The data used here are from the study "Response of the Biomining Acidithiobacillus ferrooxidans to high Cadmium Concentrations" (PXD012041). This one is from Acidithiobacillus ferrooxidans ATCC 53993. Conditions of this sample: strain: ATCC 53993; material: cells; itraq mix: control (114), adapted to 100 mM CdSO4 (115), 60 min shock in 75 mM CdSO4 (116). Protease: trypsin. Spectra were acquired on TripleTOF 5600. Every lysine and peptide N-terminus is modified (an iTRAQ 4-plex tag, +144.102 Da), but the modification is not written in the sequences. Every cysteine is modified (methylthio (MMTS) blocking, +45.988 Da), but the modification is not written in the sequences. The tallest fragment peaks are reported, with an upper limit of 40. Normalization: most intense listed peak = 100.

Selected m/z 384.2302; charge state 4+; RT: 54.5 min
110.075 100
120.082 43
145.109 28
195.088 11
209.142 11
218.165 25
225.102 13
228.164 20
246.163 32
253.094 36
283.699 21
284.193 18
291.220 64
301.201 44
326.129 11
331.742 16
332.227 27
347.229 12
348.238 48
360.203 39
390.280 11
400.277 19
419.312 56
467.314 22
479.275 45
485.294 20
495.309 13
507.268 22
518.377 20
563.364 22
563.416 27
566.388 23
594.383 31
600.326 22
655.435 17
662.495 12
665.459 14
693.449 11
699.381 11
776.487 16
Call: TNFLDHVKK
How sure: secure, 99%
Chemical formula: C62[13C]9H116N17[15N]3O17 | Monoisotopic mass: 1532.9040 Da | Mass error: -8.0 ppm | Source protein: Class I SAM-dependent methyltransferase (DN052_10930, A0A2W1K397) | Location: 6-14 | Neutral mass: 1532.892 Da | Order not fixed by the main ion series: L4-D5
Assignments: y1 at 291.220; y2 at 563.416; y3 at 662.495; y3^2+ at 331.742; y4^2+ at 400.277; b1 at 246.163; b2 at 360.203; b3 at 507.268; a1 at 218.165; a3 at 479.275; imm(H) at 110.075; imm(F) at 120.082; intact tag at 145.109